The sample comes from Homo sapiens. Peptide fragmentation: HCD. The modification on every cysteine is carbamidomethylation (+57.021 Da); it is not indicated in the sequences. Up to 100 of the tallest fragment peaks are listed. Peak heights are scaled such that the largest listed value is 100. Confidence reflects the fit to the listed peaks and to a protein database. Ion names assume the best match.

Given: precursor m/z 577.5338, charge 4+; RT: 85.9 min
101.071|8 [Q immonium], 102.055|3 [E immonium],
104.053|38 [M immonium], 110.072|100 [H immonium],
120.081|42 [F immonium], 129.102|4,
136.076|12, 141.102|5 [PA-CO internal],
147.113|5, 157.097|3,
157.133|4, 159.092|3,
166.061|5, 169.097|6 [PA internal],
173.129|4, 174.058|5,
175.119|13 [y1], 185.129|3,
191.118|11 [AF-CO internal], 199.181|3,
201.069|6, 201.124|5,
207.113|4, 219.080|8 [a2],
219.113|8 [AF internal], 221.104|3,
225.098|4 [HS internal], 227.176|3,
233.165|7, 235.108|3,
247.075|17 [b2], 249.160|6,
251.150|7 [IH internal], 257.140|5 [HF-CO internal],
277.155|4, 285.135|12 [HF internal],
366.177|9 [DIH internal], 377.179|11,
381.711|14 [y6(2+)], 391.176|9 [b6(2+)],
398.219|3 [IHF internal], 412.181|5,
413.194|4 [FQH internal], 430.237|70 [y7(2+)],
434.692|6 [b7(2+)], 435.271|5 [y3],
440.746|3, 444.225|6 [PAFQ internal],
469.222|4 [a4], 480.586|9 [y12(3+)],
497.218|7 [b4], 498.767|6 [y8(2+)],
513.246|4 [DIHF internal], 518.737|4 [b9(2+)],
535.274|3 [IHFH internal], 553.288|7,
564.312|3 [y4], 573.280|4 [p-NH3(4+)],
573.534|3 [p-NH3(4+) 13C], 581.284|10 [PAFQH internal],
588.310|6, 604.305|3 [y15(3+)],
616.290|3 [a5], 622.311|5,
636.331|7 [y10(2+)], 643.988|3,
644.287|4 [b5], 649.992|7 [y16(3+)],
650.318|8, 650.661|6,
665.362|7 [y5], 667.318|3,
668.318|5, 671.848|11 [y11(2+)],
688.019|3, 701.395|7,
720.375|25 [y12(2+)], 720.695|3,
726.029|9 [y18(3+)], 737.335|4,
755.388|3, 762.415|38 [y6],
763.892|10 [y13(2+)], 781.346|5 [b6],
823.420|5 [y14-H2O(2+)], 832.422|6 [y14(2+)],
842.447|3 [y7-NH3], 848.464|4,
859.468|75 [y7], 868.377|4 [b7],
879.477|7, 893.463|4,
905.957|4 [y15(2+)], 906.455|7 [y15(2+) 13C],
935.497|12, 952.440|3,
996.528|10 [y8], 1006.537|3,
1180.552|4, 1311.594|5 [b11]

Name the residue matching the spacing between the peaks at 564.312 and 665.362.
They sit 101.050 apart, and that matches threonine (T) (residue mass 101.048).

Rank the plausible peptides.
MDIHFHSPAFQHPPTEFIR - 0.99

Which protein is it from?
Clusterin (CLU, P10909), residues 258 to 276.

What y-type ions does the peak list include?
y1, y3, y4, y5, y6, y7, y8, y10, y11, y12, y13, y14, y15, y16 and y18.

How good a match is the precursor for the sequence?
m/z calculated: 577.5336. Resulting error: +0.3 ppm.